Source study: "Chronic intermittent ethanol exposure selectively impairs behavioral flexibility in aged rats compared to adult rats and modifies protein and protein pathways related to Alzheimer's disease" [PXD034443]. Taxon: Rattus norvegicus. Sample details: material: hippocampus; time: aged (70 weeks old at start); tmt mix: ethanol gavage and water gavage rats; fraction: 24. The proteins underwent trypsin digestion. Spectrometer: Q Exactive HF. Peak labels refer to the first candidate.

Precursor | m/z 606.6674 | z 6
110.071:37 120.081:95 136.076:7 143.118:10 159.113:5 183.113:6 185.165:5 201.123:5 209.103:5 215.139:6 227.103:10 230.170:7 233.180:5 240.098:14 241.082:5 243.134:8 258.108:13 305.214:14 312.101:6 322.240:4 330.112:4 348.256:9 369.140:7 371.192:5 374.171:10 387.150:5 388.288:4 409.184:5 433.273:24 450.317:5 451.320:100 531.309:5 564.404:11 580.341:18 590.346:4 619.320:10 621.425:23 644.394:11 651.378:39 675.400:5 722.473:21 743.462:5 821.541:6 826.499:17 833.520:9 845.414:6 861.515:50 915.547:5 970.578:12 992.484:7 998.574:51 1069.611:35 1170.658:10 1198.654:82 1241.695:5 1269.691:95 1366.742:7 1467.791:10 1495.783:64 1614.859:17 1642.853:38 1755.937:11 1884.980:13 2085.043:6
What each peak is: 451.320 (y1+); 564.404 (y2+); 621.425 (y3+); 722.473 (y4+); 821.541 (y5+); 433.273 (b1+); 580.341 (b2+); 651.378 (b3+); 861.515 (b5+); 998.574 (b6+); 1069.611 (b7+); 1198.654 (b8+); 1269.691 (b9+); 1366.742 (b10+); 1495.783 (b11+); 1642.853 (b12+); 1755.937 (b13+); 1884.980 (b14+); 644.394 (y9-NH3++); 2085.043 (b16-H2O+); 833.520 (a5+); 970.578 (a6+); 1170.658 (a8+); 1241.695 (a9+); 1467.791 (a11+); 1614.859 (a12+); 183.113 (internal-VT-H2O); 201.123 (internal-VT); 209.103 (internal-HA); 215.139 (internal-IE-CO); 227.103 (internal-PE); 240.098 (internal-EQ-H2O); 243.134 (internal-IE); 258.108 (internal-EQ); 369.140 (internal-EQE-H2O); 371.192 (internal-QEI); 374.171 (internal-PEF); 387.150 (internal-EQE); 409.184 (internal-HAEA); 619.320 (internal-PIHAEA); 110.071 (imm H); 120.081 (imm F); 305.214 (tag ion)
Peptide call: (+304.21)-QFAPIHAEAPEFIEMSVEQEILVTGIK(+304.21)
Match confidence: confident
Not ruled out: n/a
Mass error: -0.2 ppm | Observed mass: 3633.961 Da